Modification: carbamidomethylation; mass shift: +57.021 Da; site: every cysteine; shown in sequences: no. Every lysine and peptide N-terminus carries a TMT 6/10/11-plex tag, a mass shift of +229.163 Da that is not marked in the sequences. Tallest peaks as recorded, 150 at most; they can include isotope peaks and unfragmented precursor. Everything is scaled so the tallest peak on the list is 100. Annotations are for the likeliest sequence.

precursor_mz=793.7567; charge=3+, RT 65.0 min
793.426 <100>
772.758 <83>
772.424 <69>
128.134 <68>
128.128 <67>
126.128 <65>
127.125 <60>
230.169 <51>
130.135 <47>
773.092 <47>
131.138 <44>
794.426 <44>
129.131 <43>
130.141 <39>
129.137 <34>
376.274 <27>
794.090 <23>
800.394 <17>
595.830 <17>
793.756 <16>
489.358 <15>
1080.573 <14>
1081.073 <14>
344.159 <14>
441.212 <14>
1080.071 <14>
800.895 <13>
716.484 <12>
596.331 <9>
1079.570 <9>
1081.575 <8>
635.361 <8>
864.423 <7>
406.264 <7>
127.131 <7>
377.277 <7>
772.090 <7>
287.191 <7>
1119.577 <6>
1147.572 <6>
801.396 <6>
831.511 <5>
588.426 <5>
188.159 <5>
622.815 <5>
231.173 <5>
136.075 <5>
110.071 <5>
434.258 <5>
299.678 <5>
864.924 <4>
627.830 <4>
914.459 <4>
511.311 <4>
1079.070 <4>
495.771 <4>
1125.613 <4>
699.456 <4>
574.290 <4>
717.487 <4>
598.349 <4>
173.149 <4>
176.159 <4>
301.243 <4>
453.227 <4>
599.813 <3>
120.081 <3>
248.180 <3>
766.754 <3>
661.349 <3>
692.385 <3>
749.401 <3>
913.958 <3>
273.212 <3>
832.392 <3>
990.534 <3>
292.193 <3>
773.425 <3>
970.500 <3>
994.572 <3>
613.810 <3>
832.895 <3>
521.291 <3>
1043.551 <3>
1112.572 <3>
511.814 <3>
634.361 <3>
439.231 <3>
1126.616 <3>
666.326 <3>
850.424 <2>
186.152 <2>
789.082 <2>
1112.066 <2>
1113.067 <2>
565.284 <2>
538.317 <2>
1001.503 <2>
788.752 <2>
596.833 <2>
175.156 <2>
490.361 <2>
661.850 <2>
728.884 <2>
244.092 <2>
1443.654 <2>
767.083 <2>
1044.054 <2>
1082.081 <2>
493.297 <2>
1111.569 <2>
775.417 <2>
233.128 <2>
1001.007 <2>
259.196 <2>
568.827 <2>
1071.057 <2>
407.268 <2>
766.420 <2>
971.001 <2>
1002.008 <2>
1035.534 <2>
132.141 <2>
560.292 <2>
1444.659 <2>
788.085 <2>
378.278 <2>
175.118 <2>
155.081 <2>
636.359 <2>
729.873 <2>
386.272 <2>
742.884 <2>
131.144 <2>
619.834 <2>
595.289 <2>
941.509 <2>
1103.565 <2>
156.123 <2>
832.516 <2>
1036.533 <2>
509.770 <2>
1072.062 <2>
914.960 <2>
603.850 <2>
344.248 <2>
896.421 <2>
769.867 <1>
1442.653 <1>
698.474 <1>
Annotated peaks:
* 376.274 = y1
* 489.358 = y2
* 588.426 = y3
* 716.484 = y4
* 831.511 = y5
* 994.572 = y6
* 1125.613 = y7
* 287.191 = b1
* 434.258 = b2
* 521.291 = b3
* 627.830 = b8^2
* 832.392 = b11^2
* 896.421 = b12^2
* 698.474 = y4-H2O
* 699.456 = y4-NH3
* 259.196 = a1
* 406.264 = a2
* 493.297 = a3
* 772.424 = prec-CH4SO^3
* 788.085 = prec-NH3^3
* 793.756 = prec^3
* 120.081 = F immonium
* 136.075 = Y immonium
* 230.169 = cleaved tag
* 126.128 = tag reporter
* 127.125 = tag reporter
* 127.131 = tag reporter
* 128.128 = tag reporter
* 128.134 = tag reporter
* 129.131 = tag reporter
* 129.137 = tag reporter
* 130.135 = tag reporter
* 130.141 = tag reporter
* 131.138 = tag reporter
* 131.144 = tag reporter
* 132.141 = tag reporter M+1
* 231.173 = cleaved tag M+1
* 377.277 = y1 M+1
* 378.278 = y1 M+2
* 407.268 = a2 M+1
* 490.361 = y2 M+1
* 717.487 = y4 M+1
* 772.758 = prec-CH4SO^3 M+1
* 773.092 = prec-CH4SO^3 M+2
* 773.425 = prec-CH4SO^3 M+3
* 794.090 = prec^3 M+1
* 794.426 = prec^3 M+2
* 832.516 = y5 M+1
* 832.895 = b11^2 M+1
* 1126.616 = y7 M+1
First choice: GFSGGM[Oxidation]KDMYDQVLK
Reliability: 0.95
Next best: none close
Molecular formula: C97[13C]12H174N21[15N]3O30S2
Calculated mass: 2378.2583 Da
Matched intensity: 66%
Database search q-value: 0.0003
Source protein: Acetyl-CoA carboxylase 1 (Acaca, Q5SWU9)
Residues: 2047-2061
Neutral mass: 2378.248 Da

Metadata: The sample under study is from Mus musculus. Experimental condition: material: CD4+ T cell blasts; extract: streptavidin affinity purification; mixed: p110δ-AviTag vs control pull-down, unstimulated vs TCR-stimulated. Digest: trypsin. Acquisition details: instrument Q Exactive Plus, fragmentation HCD.